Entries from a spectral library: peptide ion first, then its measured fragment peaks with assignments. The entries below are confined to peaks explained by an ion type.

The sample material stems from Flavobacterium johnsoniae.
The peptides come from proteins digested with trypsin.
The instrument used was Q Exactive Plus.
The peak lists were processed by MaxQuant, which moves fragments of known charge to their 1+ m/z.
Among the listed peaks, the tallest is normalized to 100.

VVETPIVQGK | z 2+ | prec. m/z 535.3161
84.081 [6] "imm K-NH3"
86.097 [5] "imm L/I"
129.102 [11] "y1-H2O"
130.086 [3] "y1-NH3"
147.113 [6] "y1"
171.149 [100] "a2"
183.149 [6] "int. PI-CO"
199.107 [3] "int. TP"
199.144 [46] "b2"
201.123 [4] "int. VE-CO"
203.103 [3] "int. ET-CO"
204.134 [7] "y2"
211.144 [6] "int. PI"
213.086 [5] "int. ET-H2O"
229.118 [6] "int. VE"
231.097 [3] "int. ET"
310.212 [5] "int. PIV"
314.182 [6] "y3-H2O"
315.165 [6] "y3-NH3"
328.185 [5] "b3"
332.192 [20] "y3"
431.260 [20] "y4"
438.270 [8] "int. PIVQ"
544.344 [4] "y5"
624.374 [3] "y6-NH3"
641.397 [70] "y6"
724.430 [6] "y7-H2O"
742.444 [21] "y7"
853.476 [13] "y8-H2O"
871.485 [46] "y8"
970.553 [5] "y9"
How sure: 0.99

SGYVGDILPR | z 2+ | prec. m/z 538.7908
86.097 [16] "imm L/I"
88.039 [3] "imm D"
136.075 [100] "imm Y"
145.060 [4] "b2"
175.118 [4] "y1"
183.148 [2] "int. LP-CO"
211.144 [2] "int. LP"
235.143 [8] "int. YV-CO"
255.144 [8] "y2-NH3"
263.138 [2] "int. YV"
272.169 [10] "y2"
308.123 [32] "b3"
385.255 [6] "y3"
498.339 [27] "y4"
613.361 [10] "y5"
670.385 [79] "y6"
769.454 [39] "y7"
932.519 [2] "y8"
How sure: 0.99

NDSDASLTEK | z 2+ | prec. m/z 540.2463
84.081 [29] "imm K-NH3"
86.097 [61] "imm L/I"
87.056 [47] "a1"
88.040 [91] "imm D"
129.103 [13] "y1-H2O"
147.113 [42] "y1"
202.082 [54] "a2"
213.050 [36] "b2-NH3"
230.078 [87] "b2"
377.203 [52] "y3"
490.286 [26] "y4"
577.319 [65] "y5"
648.356 [68] "y6"
763.383 [55] "y7"
850.416 [100] "y8"
How sure: 0.99